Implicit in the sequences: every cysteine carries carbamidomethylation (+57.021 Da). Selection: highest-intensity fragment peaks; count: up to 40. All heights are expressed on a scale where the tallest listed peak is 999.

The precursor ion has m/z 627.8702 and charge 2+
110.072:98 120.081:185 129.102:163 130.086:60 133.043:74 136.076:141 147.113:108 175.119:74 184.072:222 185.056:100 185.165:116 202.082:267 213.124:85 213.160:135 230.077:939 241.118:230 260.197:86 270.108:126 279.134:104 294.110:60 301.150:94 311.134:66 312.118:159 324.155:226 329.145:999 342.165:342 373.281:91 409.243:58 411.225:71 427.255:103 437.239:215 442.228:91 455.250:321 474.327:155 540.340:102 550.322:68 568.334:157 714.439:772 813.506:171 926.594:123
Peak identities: 147.11 y1+ | 260.20 y2+ | 373.28 y3+ | 474.33 y4+ | 714.44 y6+ | 813.51 y7+ | 926.59 y8+ | 230.08 b2+ | 329.15 b3+ | 442.23 b4+ | 129.10 y1-H2O+ | 130.09 y1-NH3+ | 311.13 b3-H2O+ | 312.12 b3-NH3+ | 202.08 a2+ | 301.15 a3+ | 185.17 VL-CO internal | 213.12 PE(+14.02)-CO internal | 213.16 VL internal | 241.12 PE(+14.02) internal | 324.16 PE(+14.02)T-H2O internal | 342.17 PE(+14.02)T internal | 427.26 DVLV internal | 455.25 PE(+14.02)TL internal | 568.33 PE(+14.02)TLL internal
Top candidate: NDVLVPE(+14.02)TLLK
Chance of being right: 90%
Modified residues: methylation on E7
Mass error: +2.2 ppm
Matched intensity: 78%
Species: Neurospora crassa
Order taken from the database: N1-D2, P6-E7

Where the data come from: Species of origin: Neurospora crassa. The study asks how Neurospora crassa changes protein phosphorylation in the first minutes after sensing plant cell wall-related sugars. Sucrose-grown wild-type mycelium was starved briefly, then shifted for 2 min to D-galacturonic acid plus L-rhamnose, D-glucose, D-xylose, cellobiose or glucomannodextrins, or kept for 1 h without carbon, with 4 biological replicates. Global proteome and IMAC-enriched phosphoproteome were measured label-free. Sample conditions: strain: FGSC 2489; genotype: wild type; medium: Vogel's salts, pre-grown on 2% sucrose; treatment: glucomannodextrins; dose: 2 mM; time: 2 minute. Digested with trypsin. Recorded on Q Exactive.